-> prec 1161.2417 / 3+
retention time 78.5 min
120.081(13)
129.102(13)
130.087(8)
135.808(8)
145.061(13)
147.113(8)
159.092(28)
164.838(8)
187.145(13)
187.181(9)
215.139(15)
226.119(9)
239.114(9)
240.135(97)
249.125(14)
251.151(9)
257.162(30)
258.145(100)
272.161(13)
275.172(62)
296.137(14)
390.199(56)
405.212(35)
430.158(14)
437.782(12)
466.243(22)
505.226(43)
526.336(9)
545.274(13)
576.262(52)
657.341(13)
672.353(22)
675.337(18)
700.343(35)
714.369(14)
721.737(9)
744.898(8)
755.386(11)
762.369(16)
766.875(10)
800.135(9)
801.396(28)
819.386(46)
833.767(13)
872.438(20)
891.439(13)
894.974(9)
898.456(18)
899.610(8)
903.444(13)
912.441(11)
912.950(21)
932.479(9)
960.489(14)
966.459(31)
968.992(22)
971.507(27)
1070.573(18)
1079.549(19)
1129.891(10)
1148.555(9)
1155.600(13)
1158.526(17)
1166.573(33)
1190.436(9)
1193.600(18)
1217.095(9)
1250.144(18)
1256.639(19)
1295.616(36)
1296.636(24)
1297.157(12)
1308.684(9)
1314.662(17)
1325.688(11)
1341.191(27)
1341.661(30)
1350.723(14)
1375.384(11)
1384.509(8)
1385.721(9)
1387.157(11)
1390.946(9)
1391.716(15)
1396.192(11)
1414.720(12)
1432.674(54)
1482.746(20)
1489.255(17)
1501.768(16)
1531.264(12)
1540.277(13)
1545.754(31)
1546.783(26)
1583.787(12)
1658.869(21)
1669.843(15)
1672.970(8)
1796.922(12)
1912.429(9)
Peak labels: y1 at 147.113, y2 at 275.172, y3 at 390.199, y4 at 505.226, y5 at 576.262, y6 at 675.337, y7 at 762.369, y8 at 819.386, y9 at 966.459, y10 at 1079.549, y11 at 1166.573, y12 at 1295.616, y13 at 1432.674, y14 at 1545.754, y15 at 1658.869, y16(2+) at 898.456, b1 at 145.061, b2 at 258.145, b3 at 405.212, b6 at 700.343, b7 at 801.396, b8 at 872.438, b9 at 971.507, b10 at 1070.573, b16(2+) at 912.441, b17(2+) at 968.992, b27(2+) at 1489.255, b28(2+) at 1546.783, y1-18 at 129.102, y1-17 at 130.087, y2-18 at 257.162, y11-18 at 1148.555, y23-17(2+) at 1297.157, b2-18 at 240.135, b5-18 at 545.274, b12-18 at 1296.636, b14-18 at 1482.746, b16-18(2+) at 903.444, a6 at 672.353, internal HT at 239.114, internal FT at 249.125, internal HL at 251.151, internal TAV at 272.161, internal TGH at 296.137, internal ADDQ at 430.158, immonium F at 120.081, immonium W at 159.092, b16(2+) 13C at 912.950
ID: [+43.0058]-TIFTGHTAVVEDVSWHLLHESLFGSVADDQK
ID confidence: very strong, 99%
Chemical formula: C156H233N41O50
Calculated mass: 3480.6950 Da
Error: +2.4 ppm
Source protein: Histone-binding protein RBBP4 (RBBP4, Q09028)
Protein positions: 221-251
Residues the ladder does not order: T4-H6, E11-W15

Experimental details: The specimen is from Homo sapiens. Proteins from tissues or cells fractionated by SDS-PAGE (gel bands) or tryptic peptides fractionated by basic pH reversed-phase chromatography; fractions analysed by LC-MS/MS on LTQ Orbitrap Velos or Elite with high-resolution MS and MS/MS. Proteolytic enzyme: trypsin. Fragmentation by HCD.